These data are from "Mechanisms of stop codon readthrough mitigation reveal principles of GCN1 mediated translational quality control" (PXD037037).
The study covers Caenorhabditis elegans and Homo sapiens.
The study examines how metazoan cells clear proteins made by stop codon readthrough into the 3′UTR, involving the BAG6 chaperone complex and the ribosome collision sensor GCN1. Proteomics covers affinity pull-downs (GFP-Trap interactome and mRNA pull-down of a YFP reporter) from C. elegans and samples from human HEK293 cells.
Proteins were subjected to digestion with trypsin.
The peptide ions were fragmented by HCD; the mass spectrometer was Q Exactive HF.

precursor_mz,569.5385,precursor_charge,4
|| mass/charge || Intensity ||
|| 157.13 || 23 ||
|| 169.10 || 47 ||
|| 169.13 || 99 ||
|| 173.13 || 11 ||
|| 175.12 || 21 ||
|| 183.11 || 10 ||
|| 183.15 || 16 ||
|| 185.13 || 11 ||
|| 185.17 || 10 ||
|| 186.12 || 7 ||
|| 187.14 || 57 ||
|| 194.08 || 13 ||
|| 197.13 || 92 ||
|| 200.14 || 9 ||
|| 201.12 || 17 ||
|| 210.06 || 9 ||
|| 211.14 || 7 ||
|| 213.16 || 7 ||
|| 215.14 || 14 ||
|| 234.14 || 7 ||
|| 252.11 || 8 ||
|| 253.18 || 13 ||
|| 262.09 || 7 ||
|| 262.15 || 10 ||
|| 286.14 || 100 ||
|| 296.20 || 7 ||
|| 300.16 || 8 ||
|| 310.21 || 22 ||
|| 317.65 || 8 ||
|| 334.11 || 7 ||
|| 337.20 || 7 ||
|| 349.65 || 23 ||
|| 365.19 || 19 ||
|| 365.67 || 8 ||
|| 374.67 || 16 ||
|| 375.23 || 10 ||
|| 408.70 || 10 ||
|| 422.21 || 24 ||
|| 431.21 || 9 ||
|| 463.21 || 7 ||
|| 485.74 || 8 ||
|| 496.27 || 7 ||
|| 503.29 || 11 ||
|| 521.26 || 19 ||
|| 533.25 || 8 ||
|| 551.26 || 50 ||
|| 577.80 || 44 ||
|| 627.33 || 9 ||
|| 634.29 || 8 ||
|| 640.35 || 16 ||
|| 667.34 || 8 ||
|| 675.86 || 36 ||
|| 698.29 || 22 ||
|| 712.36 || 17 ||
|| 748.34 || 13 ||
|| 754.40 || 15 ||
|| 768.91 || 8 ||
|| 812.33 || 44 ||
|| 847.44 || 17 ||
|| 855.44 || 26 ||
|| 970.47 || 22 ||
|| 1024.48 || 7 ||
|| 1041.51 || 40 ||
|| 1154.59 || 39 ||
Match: HGGLGEM(ox)NIPVLADTNHQISR, very high
Chemical formula: C95H155N31O32S | Theoretical neutral mass: 2274.1175 Da | Explained intensity: 71% | Cleavages seen: 18 of 20 | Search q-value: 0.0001 | Source protein: Peroxiredoxin prdx-2 (prdx-2, A0A0K3AUJ9) | Location: 97-117 | Protein's organism: Caenorhabditis elegans | Observed mass: 2274.125 Da | Order not shown by the fragments: H1-G3
Ions assigned:
mz,ion
169.13,int. PV-CO
197.13,int. PV
551.26,b6
812.33,b8
577.80,y10++
1041.51,y9
1154.59,y10
675.86,y12++
855.44,y7
422.21,b5
349.65,b7++
157.13,int. LA-CO
970.47,y8
698.29,b7
310.21,int. IPV
175.12,y1
365.19,b4
521.26,y9++
201.12,int. IS
640.35,y5
183.15,int. IP-CO
754.40,y6
748.34,b8-CH4SO
185.13,int. LA
503.29,y4
173.13,int. IS-CO
185.17,int. VL-CO
262.15,y2
183.11,int. IS-H2O
375.23,y3
627.33,y11++
485.74,y8++
667.34,y12-NH3++
300.16,int. LGE
252.11,b3
634.29,b7-CH4SO
533.25,b6-H2O
1024.48,y9-NH3
334.11,int. GEM(ox)
211.14,int. IP
262.09,int. M(ox)N
337.20,a4
463.21,b9++
496.27,int. PVLAD
213.16,int. VL